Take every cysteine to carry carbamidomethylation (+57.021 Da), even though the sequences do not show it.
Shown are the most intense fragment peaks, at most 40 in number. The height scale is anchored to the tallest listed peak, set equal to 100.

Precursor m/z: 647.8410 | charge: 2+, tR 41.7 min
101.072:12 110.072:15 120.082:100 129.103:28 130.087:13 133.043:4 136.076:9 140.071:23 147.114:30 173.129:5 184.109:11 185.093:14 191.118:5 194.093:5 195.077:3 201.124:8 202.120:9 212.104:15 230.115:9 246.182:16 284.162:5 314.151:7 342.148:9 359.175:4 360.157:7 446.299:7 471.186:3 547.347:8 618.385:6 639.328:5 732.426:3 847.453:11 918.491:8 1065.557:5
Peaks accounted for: 147.11 [y1], 246.18 [y2], 446.30 [y4], 547.35 [y5], 618.39 [y6], 732.43 [y7], 847.45 [y8], 918.49 [y9], 1065.56 [y10], 230.12 [b2], 129.10 [y1-H2O], 130.09 [y1-NH3], 212.10 [b2-H2O], 359.18 [b3-H2O], 360.16 [b3-NH3], 101.07 [a1], 202.12 [a2], 639.33 [prec-NH3²⁺], 173.13 [int(SI-CO)], 201.12 [int(SI)], 120.08 [F immonium]
Possible identities:
  QTFADNATSIVK	high
Modified residues: none | Elemental formula: C56H91N15O20 | Mass error: +8.5 ppm | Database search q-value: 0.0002 | Protein match: IQ motif containing GTPase activating protein 2 (IQGAP2, F6V6L8) | Protein positions: 714-725 | Protein's organism: Equus caballus | Residues the ladder does not order: Q1-T2, S9-I10

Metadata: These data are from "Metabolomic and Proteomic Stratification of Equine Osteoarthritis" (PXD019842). Organism(s): Equus caballus. The sample: material: synovial fluid; extract: ProteoMiner depleted. Digest: trypsin. The peptides were measured on Q Exactive.